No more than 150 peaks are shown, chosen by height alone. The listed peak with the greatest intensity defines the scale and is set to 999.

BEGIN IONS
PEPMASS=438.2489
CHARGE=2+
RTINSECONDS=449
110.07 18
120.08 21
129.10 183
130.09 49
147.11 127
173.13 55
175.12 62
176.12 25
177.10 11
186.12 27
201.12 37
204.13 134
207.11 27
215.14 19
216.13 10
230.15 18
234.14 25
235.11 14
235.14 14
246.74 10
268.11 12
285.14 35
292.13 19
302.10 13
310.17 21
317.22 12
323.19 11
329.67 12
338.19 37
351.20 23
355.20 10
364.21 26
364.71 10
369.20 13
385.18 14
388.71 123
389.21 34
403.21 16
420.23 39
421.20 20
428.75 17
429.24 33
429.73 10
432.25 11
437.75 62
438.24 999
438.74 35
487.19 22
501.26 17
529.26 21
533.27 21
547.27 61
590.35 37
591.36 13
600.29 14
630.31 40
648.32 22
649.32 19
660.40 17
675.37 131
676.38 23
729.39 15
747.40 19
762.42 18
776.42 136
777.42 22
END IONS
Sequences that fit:
1. VTKDDAVK: 90%
PTMs: none
Theoretical neutral mass: 874.4760 Da
Precursor mass error: +8.3 ppm
Backbone bonds with an ion: 7 of 7
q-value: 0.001
Protein's organism: Cellulophaga lytica
Fragment assignments:
  147.11 y1
  317.22 y3
  432.25 y4
  547.27 y5
  675.37 y6
  338.19 y6++
  776.42 y7
  388.71 y7++
  201.12 b2
  630.31 b6
  129.10 y1-H2O
  130.09 y1-NH3
  529.26 y5-H2O
  329.67 y6-NH3++
  173.13 a2
  429.24 p-H2O++
  429.73 p-NH3++
  230.15 internal-TK
  302.10 internal-DDA
  389.21 y7++ isotope
  676.38 y6 isotope
  777.42 y7 isotope

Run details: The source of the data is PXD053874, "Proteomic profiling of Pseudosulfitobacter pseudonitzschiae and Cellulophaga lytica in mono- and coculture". Species in the dataset: Cellulophaga lytica and Pseudosulfitobacter pseudonitzschiae. The peptides come from proteins digested with trypsin. Fragmentation: HCD; instrument: Orbitrap Exploris 480.